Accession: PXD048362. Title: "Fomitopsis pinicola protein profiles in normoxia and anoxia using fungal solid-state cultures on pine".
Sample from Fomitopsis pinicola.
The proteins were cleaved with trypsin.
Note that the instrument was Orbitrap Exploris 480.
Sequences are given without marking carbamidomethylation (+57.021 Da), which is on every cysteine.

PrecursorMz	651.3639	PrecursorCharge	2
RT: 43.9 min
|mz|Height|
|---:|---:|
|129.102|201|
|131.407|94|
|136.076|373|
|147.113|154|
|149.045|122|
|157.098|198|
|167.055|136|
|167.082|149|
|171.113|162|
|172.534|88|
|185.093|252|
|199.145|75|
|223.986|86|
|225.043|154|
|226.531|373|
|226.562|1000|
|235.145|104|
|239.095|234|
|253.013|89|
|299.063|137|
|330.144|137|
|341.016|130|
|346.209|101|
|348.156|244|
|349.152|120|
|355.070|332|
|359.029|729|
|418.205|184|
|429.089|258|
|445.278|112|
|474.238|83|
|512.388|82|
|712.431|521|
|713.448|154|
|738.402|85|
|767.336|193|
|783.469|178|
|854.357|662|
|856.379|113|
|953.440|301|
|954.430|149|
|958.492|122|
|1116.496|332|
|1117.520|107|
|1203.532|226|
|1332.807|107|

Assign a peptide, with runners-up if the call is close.
LGANYAPGLVAQK
Assignment confidence: 0.99

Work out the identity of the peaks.
mz,ion
712.431,y7
136.076,imm(Y)
129.102,y1-H2O
783.469,y8
171.113,b2
147.113,y1
445.278,y4
346.209,y3